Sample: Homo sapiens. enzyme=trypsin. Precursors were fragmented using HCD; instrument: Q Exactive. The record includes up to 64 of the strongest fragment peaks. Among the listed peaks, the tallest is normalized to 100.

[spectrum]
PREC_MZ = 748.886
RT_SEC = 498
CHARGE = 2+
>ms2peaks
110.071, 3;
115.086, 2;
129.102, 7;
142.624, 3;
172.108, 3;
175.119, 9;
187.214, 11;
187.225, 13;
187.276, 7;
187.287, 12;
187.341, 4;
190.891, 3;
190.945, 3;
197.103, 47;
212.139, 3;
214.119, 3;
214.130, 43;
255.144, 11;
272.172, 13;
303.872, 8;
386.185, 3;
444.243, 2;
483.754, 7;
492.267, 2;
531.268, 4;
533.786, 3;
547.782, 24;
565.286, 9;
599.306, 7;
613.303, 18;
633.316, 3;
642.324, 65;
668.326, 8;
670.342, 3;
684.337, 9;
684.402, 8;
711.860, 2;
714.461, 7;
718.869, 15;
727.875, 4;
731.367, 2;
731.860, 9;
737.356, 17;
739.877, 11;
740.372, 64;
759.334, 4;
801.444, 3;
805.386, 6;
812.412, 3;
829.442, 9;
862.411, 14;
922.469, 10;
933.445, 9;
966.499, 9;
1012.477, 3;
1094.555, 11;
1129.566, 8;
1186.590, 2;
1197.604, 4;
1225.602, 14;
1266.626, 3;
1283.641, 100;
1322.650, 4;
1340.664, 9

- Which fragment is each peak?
  y1 +R at 175.119 | y2 +P at 272.172 | y4 +QM at 531.268 | y5 +H at 668.326 | y6 +H at 805.386 | y7 +G at 862.411 | y8 +A at 933.445 | y10 +PV at 1129.566 | y10++ at 565.286 | y11 +G at 1186.590 | y12 +P at 1283.641 | y12++ at 642.324 | b2 +GR at 214.130 | b9 at 829.442 | b10 +H at 966.499 | b10++ at 483.754 | b11 +Q at 1094.555 | b11++ at 547.782 | b12 +M at 1225.602 | b12++ at 613.303 | b13 +P at 1322.650 | y2-NH3 at 255.144 | y3-NH3 at 386.185 | y13-NH3++ at 711.860 | b2-NH3 at 197.103 | b9-NH3 at 812.412 | a9 at 801.444 | a12 at 1197.604 | prec-H2O++ at 739.877 | prec-NH3++ at 740.372 | int PVAGHH at 599.306 | H immonium at 110.071

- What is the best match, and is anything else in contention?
  1. GRPGPVAGHHQMPR (prob. 0.99)

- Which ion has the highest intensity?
  The ion y12 accounts for m/z 1283.641: the last 12 residues (PGPVAGHHQMPR), charge 1+.

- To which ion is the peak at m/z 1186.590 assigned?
  That's y11 at m/z 1186.590, in other words the last 11 residues (GPVAGHHQMPR), charge 1+.

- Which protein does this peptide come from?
  Protein transport protein Sec31A (SEC31A, O94979), residues 812 to 825.